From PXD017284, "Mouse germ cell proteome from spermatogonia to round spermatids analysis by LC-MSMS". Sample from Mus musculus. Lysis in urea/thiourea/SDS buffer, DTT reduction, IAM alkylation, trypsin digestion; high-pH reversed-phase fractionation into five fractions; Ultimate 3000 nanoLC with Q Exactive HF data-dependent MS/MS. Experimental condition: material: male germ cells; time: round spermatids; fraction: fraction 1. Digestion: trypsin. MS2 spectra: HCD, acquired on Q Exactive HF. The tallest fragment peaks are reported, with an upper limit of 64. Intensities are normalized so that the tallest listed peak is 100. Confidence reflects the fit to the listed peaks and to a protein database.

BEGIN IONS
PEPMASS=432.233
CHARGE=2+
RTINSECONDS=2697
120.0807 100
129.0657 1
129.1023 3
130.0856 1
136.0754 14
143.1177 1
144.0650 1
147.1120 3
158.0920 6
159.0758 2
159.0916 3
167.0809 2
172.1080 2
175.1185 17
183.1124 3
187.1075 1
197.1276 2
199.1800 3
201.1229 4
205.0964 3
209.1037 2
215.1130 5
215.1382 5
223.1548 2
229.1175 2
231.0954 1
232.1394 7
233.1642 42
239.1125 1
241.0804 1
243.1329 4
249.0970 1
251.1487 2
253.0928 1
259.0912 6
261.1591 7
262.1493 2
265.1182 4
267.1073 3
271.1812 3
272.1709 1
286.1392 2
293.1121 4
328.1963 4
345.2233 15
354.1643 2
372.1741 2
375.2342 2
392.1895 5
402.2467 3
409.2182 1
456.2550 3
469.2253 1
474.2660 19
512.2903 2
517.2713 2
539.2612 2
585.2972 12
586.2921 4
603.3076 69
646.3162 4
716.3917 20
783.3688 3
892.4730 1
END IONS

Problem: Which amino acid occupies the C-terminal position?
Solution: That is lysine (K).

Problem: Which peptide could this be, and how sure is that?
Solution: FLENVNK, 0.99

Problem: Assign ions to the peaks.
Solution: 120.0807 (imm(F)), 129.1023 (y1-H2O), 130.0856 (y1-NH3), 147.1120 (y1), 215.1382 (int LE-CO), 233.1642 (a2), 243.1329 (int LE), 261.1591 (b2), 456.2550 (y4-H2O), 474.2660 (y4), 585.2972 (b5-H2O), 603.3076 (b5), 716.3917 (y6)